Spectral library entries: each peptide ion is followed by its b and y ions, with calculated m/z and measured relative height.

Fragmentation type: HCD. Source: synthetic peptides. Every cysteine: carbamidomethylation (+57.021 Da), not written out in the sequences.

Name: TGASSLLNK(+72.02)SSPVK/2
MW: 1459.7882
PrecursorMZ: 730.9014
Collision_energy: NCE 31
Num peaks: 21
147.11 50 y1
159.08 100 b2
230.11 36 b3
246.18 2 y2
317.15 14 b4
343.23 34 y3
430.27 26 y4
472.77 3 y8^2
517.30 24 y5
616.35 4 y11^2
630.35 3 b7
680.38 1 y13^2
717.41 17 y6
744.39 3 b8
831.46 71 y7
944.54 83 y8
1057.63 38 y9
1118.57 3 b11
1144.66 28 y10
1231.69 30 y11
1359.75 5 y13

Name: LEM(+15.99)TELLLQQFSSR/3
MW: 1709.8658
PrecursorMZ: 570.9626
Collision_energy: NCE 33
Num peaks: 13
175.12 100 y1
243.13 23 b2
262.15 10 y2
349.18 30 y3
390.17 12 b3
491.22 11 b4
496.25 63 y4
620.26 22 b5
624.31 69 y5
733.34 34 b6
752.37 78 y6
846.43 20 b7
865.45 34 y7

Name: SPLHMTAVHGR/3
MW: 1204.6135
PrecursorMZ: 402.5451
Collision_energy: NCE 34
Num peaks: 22
175.12 67 y1
185.09 29 b2
185.10 66 y3^2
232.14 57 y2
234.64 12 y4^2
270.16 5 y5^2
298.18 4 b3
320.68 7 y6^2
334.17 6 b6^2
369.20 100 y3
386.20 5 y7^2
435.24 11 b4
454.73 40 y8^2
468.27 36 y4
511.27 6 y9^2
539.30 35 y5
566.28 5 b5
640.35 90 y6
667.32 5 b6
738.36 6 b7
771.39 83 y7
908.45 5 y8

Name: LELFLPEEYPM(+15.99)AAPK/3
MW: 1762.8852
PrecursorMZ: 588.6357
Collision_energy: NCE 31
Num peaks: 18
147.11 22 y1
244.17 43 y2
315.20 7 y3
315.67 41 y6^2
356.22 58 b3
386.24 19 y4
397.20 16 y7^2
503.29 36 b4
533.28 7 y5
574.77 15 y10^2
616.37 42 b5
630.33 100 y6
713.42 3 b6
793.39 14 y7
922.43 18 y8
971.51 10 b8
1051.48 18 y9
1148.53 8 y10

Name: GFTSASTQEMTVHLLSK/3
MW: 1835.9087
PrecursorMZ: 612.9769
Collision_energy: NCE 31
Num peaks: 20
147.11 100 y1
205.10 10 b2
234.14 3 y2
306.14 10 b3
347.23 4 y3
393.18 1 b4
460.31 5 y4
464.21 9 b5
597.37 6 y5
643.84 9 y11^2
687.36 13 y12^2
696.44 6 y6
766.39 18 y14^2
780.35 1 b8
797.49 24 y7
816.92 9 y15^2
890.45 3 y16^2
928.53 5 y8
1057.57 1 y9
1444.75 1 y13

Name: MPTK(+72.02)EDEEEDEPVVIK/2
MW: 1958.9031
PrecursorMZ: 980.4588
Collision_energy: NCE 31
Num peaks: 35
147.11 100 y1
229.10 33 b2
260.20 78 y2
330.15 55 b3
359.27 74 y3
458.33 4 y4
516.71 3 b8^2
529.27 2 y9^2
530.26 31 b4
555.39 78 y5
581.23 11 b9^2
638.75 17 b10^2
659.31 39 b5
684.43 21 y6
703.27 4 b11^2
774.33 13 b6
799.46 13 y7
866.41 7 y14^2
903.38 23 b7
914.94 51 y15^2
928.50 27 y8
1032.42 15 b8
1057.54 18 y9
1161.46 11 b9
1186.58 17 y10
1276.49 21 b10
1301.61 40 y11
1405.53 44 b11
1430.65 35 y12
1502.58 6 b12
1601.65 15 b13
1630.77 1 y13
1700.72 1 b14
1731.82 12 y14
1828.87 2 y15

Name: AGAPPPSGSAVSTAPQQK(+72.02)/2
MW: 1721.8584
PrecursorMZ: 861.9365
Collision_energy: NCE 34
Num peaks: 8
129.07 7 b2
200.10 100 b3
297.16 9 b4
573.29 18 y11^2
635.31 18 b8
793.38 24 b10
892.45 27 b11
1426.72 76 y14

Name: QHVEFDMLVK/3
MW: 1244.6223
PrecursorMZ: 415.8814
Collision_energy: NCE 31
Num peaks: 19
147.11 100 y1
180.14 5 y3^2
245.66 6 y4^2
246.18 76 y2
247.62 3 b4^2
266.12 19 b2
321.16 7 b5^2
359.27 55 y3
365.19 30 b3
378.67 9 b6^2
490.31 46 y4
494.24 22 b4
605.33 32 y5
641.30 7 b5
752.40 11 y6
756.33 11 b6
881.44 3 y7
887.37 3 b7
1000.46 1 b8

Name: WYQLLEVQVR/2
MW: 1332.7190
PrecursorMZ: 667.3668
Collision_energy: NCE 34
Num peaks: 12
175.12 50 y1
274.19 8 y2
350.15 24 b2
372.22 11 y6^2
402.25 12 y3
478.21 17 b3
501.31 36 y4
630.36 57 y5
743.44 69 y6
856.53 100 y7
984.58 98 y8
1147.65 41 y9

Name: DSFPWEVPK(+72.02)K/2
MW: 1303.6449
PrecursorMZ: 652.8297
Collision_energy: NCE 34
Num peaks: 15
147.11 5 y1
203.07 6 b2
347.23 7 y2
350.13 1 b3
429.74 2 y6^2
444.28 100 y3
447.19 2 b4
478.27 46 y7^2
543.35 19 y4
551.80 3 y8^2
672.39 24 y5
762.31 1 b6
858.47 26 y6
955.52 38 y7
1102.59 1 y8